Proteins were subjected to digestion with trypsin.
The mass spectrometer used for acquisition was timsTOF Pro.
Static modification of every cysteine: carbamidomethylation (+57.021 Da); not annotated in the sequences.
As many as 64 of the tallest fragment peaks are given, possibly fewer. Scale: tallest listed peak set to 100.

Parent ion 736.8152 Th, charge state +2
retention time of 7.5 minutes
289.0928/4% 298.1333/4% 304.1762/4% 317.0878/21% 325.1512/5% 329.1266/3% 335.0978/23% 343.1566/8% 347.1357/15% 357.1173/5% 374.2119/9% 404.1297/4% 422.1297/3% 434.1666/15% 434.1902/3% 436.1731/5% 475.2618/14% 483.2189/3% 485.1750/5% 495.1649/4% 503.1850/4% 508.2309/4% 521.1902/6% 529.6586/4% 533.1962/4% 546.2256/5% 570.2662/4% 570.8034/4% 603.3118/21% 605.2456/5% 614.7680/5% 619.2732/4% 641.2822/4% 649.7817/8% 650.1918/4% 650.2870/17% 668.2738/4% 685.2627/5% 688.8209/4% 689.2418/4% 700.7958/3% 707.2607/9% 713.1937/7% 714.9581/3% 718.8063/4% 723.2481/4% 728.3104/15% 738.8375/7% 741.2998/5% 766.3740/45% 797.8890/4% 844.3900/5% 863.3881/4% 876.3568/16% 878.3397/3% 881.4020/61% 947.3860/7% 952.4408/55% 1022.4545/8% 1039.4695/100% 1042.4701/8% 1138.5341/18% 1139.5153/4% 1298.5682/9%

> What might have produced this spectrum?
1) SSCVSADYQTAQR | 99%

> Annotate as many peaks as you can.
317.0878  b(3)-H2O
329.1266  int SCV-H2O
335.0978  b(3)
347.1357  int SCV
374.2119  y(3)
434.1666  b(4)
475.2618  y(4)
503.1850  b(5)-H2O
521.1902  b(5)
603.3118  y(5)
641.2822  y(11)-NH3 2+
649.7817  y(11) 2+
689.2418  b(7)-H2O
707.2607  b(7)
728.3104  precursor-NH3 2+
766.3740  y(6)
863.3881  y(7)-H2O
881.4020  y(7)
952.4408  y(8)
1022.4545  y(9)-NH3
1039.4695  y(9)
1138.5341  y(10)
1298.5682  y(11)

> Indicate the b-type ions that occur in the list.
b3, b4, b5 and b7.

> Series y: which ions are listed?
y3, y4, y5, y6, y7, y8, y9, y10 and y11.

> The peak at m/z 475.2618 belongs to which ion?
The signal at m/z 475.2618 corresponds to y(4), namely the last 4 residues (TAQR), charge 1+.

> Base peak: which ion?
At m/z 1039.4695 the ion is y(9), which denotes the last 9 residues (SADYQTAQR), charge 1+.